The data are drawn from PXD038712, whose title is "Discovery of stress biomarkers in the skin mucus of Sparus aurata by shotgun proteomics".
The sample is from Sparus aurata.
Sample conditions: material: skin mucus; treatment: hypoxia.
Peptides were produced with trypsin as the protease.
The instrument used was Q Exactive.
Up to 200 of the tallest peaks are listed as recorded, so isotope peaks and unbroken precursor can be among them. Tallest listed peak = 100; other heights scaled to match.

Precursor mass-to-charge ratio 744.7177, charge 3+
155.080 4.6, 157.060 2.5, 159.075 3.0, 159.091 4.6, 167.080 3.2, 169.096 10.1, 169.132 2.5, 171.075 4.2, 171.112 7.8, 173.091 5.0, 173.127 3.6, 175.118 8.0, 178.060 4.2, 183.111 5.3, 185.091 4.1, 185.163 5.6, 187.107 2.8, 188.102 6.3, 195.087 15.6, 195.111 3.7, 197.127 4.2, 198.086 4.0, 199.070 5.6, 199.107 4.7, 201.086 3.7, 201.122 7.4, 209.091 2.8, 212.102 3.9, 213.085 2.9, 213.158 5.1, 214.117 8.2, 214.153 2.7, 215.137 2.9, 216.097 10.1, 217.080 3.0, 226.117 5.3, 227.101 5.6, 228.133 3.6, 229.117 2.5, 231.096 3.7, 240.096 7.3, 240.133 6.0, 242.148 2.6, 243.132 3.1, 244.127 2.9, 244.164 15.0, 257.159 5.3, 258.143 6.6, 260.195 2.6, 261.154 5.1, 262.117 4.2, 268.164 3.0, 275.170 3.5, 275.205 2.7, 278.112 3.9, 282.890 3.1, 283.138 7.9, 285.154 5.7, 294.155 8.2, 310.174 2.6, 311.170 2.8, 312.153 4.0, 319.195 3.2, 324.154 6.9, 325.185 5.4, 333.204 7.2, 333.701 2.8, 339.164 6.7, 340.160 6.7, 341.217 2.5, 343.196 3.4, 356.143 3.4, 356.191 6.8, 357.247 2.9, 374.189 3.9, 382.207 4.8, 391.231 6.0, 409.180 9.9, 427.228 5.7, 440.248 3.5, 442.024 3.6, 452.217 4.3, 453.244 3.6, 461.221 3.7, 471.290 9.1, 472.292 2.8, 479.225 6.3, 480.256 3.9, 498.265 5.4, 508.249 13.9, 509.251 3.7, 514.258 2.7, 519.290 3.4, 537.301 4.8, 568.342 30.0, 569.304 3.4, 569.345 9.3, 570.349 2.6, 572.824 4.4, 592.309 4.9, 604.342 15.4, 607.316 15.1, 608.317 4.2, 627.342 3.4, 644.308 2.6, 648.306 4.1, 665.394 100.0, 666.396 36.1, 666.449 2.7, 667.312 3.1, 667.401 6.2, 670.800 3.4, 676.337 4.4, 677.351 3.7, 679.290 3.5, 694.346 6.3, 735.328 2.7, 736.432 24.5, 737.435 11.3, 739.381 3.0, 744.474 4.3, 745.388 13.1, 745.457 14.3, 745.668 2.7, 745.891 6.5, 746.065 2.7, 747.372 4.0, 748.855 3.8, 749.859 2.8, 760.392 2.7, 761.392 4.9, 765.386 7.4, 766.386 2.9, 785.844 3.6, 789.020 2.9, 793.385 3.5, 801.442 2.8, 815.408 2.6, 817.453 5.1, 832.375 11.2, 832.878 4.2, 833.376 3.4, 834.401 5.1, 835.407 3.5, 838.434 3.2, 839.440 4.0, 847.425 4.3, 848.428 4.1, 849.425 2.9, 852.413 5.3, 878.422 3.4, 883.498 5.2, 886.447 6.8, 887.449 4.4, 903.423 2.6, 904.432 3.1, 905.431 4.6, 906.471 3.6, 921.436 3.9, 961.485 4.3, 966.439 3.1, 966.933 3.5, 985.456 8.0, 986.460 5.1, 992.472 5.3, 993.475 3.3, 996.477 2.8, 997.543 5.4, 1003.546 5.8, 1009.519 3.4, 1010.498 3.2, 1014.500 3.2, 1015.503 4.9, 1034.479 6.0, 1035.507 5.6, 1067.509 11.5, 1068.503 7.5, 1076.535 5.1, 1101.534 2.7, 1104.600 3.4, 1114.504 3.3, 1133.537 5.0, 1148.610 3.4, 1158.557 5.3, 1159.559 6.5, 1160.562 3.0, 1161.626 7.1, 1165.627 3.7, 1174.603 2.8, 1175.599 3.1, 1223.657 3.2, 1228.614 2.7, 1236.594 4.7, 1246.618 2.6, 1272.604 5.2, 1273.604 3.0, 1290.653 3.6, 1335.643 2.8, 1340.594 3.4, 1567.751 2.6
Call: GHVDVVSASSAGPANFAPPPVQK - confident
Modifications: none | Formula: C99H154N28O31 | Calculated monoisotopic mass: 2231.1335 Da | Precursor mass error: -1.0 ppm | Backbone bonds with an ion: 16 of 22 | Source protein: Calpastatin (cast, A0A671UB59) | Taxon: Sparus aurata | Order not fixed by the main ion series: G1-H2, S10-G12, P13-A14, P20-V21, Q22-K23
Peak labels: [(665.39, "y6"), (666.40, "y6 13C"), (568.34, "y5"), (736.43, "y7"), (195.09, "b2"), (607.32, "b6"), (508.25, "b5"), (1067.51, "b12"), (737.44, "y7 13C"), (216.10, "internal SAG"), (169.10, "internal PA"), (409.18, "b4"), (569.35, "y5 13C"), (471.29, "y4"), (294.16, "b3"), (283.14, "internal PAN"), (1068.50, "b12 13C"), (765.39, "b8"), (333.20, "y6^2"), (340.16, "internal GPAN"), (258.14, "y2-NH3"), (694.35, "b7"), (667.40, "y6 13C2"), (391.23, "internal PPPV"), (997.54, "y9"), (325.19, "internal PVQ"), (226.12, "internal AGP"), (257.16, "y2-H2O"), (992.47, "b11-H2O"), (852.41, "b9"), (883.50, "y8"), (834.40, "b9-H2O"), (761.39, "y16-NH3^2"), (155.08, "internal GP"), (676.34, "b7-H2O"), (961.49, "y20-NH3^2"), (197.13, "internal PV"), (608.32, "b6 13C"), (262.12, "internal NF"), (198.09, "internal SAG-H2O"), (747.37, "b8-H2O"), (921.44, "b10-H2O"), (374.19, "b8-H2O^2"), (480.26, "a5"), (748.86, "b16^2"), (509.25, "b5 13C"), (195.11, "internal PP"), (461.22, "b10-H2O^2"), (1165.63, "y11"), (228.13, "internal VQ"), (275.17, "y2"), (835.41, "b9-H2O 13C"), (519.29, "internal PPPVQ"), (1148.61, "y11-NH3"), (993.48, "b11-H2O 13C"), (159.08, "internal SA"), (766.39, "b8 13C"), (472.29, "y4 13C"), (187.11, "internal VS"), (570.35, "y5 13C2"), (1567.75, "b17"), (169.13, "internal PV-CO")]